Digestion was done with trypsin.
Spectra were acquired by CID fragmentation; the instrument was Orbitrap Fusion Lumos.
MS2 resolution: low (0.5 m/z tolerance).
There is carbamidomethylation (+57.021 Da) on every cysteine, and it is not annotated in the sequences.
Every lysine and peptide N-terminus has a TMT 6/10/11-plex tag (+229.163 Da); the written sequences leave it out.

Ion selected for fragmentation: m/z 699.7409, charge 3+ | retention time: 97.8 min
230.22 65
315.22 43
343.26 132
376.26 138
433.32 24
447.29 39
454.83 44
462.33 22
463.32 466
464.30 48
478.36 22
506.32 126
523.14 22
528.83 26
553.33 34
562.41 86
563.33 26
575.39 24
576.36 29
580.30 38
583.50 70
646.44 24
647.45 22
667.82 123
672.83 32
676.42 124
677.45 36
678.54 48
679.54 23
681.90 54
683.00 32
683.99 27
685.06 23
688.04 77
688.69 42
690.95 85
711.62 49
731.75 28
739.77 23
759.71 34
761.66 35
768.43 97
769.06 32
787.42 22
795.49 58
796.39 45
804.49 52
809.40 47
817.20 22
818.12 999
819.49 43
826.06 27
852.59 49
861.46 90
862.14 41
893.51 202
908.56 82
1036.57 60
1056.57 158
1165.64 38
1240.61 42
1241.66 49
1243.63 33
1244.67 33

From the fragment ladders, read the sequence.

Precursor m/z 699.7409 at 3+ works out to 2096.201 Da neutral mass.

y series, read from the C-terminus, starting from water plus a proton (19.018):
y1 376.26: +357.24 = K(+229.16)
y2 463.32: +87.06 = S
y3 562.41: +99.09 = V
y4 676.42: +114.01 = N
y5 804.49: +128.07 = Q
What is left from the last y ion to MH+: 1292.72 = a stretch of undetermined residues

b ladder, starting at 1.007 for a proton, read from the N-terminus:
b1 343.26: +342.25 = L/I with the terminal +229.16
b3 553.33: +210.07 = maybe L/I + P; order not shown
b5 795.49: +242.16 = maybe E + L/I, or N + Q; order not shown
b6 908.56: +113.07 = L/I
b7 1036.57: +128.01 = Q
b8 1165.64: +129.07 = E

Between the cleavages of b 1165.64 and y 804.49, by the precursor mass: 128.09 = Q

That gives L[gap 210.07][gap 242.16]LQEQQNVSK; these steps do not settle the rest. Leu and Ile weigh the same, so both are written L.

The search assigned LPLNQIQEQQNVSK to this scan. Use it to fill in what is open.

The gap of 210.07 is PL, calculated 210.137.
The gap of 242.16 is NQ, calculated 242.102.
Peptide mass: 2096.200 Da (calculated).

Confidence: very strong, 99%
Fragment matches:
- 315.22: a1
- 343.26: b1
- 376.26: y1
- 463.32: y2
- 464.30: y2 iso1
- 553.33: b3
- 562.41: y3
- 563.33: y3 iso1
- 583.50: b8^2
- 676.42: y4
- 677.45: y4 iso1
- 768.43: b11^2
- 787.42: y5-NH3
- 795.49: b5
- 804.49: y5
- 818.12: b12^2
- 861.46: b13^2
- 908.56: b6
- 1036.57: b7
- 1165.64: b8